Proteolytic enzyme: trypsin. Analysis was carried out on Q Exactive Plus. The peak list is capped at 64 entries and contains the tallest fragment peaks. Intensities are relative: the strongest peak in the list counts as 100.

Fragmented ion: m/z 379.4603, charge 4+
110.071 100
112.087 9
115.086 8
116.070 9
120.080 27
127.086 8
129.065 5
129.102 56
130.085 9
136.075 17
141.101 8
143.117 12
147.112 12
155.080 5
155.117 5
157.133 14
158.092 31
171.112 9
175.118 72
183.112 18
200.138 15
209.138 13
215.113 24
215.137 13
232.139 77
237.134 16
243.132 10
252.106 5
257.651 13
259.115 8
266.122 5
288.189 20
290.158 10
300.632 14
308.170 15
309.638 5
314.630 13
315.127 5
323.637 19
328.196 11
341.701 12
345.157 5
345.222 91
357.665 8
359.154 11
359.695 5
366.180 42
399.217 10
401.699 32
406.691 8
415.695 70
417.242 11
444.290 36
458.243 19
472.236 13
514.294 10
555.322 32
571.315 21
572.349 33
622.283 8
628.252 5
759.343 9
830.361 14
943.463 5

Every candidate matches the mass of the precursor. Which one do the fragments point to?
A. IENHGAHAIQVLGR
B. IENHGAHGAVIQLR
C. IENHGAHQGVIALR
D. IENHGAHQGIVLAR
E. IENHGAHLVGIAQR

A
The counts of b and y ions that match are 11 for A, 4 for B, 4 for C, 4 for D and 5 for E.

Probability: 0.99
Fragment annotation: 110.071 (Imm-H), 112.087 (Imm-R-NH3), 129.065 (internal GA), 143.117 (internal LG-CO), 158.092 (y(1)-NH3+), 171.112 (internal LG), 175.118 (y(1)+), 215.113 (y(2)-NH3+), 215.137 (a(2)+), 232.139 (y(2)+), 243.132 (b(2)+), 252.106 (internal NH), 266.122 (internal HGA), 328.196 (y(3)-NH3+), 345.222 (y(3)+), 406.691 (b(8)-H2O++), 415.695 (b(8)++), 444.290 (y(4)+), 472.236 (b(9)++), 555.322 (y(5)-NH3+), 571.315 (y(11)-NH3++), 572.349 (y(5)+), 622.283 (b(6)+), 759.343 (b(7)+), 943.463 (b(9)+)